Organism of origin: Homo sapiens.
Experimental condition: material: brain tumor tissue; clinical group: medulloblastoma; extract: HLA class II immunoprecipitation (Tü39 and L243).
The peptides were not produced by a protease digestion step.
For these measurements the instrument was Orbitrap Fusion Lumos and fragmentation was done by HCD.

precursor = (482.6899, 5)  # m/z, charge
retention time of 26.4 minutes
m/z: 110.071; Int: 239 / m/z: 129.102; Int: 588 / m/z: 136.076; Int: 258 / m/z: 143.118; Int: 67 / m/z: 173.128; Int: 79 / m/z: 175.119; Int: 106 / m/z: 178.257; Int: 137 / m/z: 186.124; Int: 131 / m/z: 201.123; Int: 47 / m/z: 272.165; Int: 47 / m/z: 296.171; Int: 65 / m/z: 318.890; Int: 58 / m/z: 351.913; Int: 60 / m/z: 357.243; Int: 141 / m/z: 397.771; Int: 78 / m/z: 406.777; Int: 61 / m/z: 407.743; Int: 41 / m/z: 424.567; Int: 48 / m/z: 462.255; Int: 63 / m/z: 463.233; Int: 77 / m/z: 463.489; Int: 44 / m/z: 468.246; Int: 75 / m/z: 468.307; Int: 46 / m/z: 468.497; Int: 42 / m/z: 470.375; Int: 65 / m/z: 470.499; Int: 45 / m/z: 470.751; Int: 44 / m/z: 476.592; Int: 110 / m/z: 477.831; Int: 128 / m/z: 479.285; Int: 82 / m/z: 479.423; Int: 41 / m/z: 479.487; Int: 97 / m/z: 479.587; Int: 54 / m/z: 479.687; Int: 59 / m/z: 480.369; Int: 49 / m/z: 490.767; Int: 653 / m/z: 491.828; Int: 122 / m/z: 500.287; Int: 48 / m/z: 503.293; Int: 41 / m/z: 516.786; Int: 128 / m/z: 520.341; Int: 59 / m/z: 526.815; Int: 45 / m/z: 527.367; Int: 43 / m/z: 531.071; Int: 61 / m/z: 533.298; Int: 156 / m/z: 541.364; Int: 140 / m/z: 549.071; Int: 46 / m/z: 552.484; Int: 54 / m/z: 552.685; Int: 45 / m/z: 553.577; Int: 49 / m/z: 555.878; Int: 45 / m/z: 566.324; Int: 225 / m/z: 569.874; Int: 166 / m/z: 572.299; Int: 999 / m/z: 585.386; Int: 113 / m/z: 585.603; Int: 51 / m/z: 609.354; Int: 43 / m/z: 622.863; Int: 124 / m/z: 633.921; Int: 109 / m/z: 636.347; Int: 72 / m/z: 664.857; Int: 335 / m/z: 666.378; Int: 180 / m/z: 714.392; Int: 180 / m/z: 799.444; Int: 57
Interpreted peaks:
m/z 175.119: y1 +R
m/z 503.293: y5
m/z 462.255: y8^2 +TRY
m/z 490.767: y9^2 +G
m/z 572.299: y10^2 +Y
m/z 636.347: y11^2 +K
m/z 424.567: y11^3
m/z 664.857: y12^2 +G
m/z 714.392: y13^2 +V
m/z 476.592: y13^3
m/z 799.444: y15^2 +GI
m/z 533.298: y15^3
m/z 566.324: y16^3 +V
m/z 585.386: b5
m/z 357.243: b6^2 +K
m/z 406.777: b7^2 +V
m/z 491.828: b9^2 +GI
m/z 541.364: b10^2 +V
m/z 569.874: b11^2 +G
m/z 633.921: b12^2 +K
m/z 397.771: b7-18^2
m/z 479.285: precursor-17^5
m/z 173.128: int. SL-28
m/z 186.124: int. GK
m/z 201.123: int. SL
m/z 136.076: immonium Y
m/z 479.487: precursor-17^5 13C
m/z 479.687: precursor-17^5 13C2
Candidates, best first: {"AKRTKKVGIVGKYGTRYGASLR": 0.99}
PTMs: none
Theoretical neutral mass: 2408.4128 Da
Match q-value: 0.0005
Source protein: Large ribosomal subunit protein eL43 (RPL37A, P61513)
Species: Homo sapiens
Precursor neutral mass: 2408.413 Da
Order not fixed by the main ion series: A1-K5, G8-I9, T15-Y17, G18-L21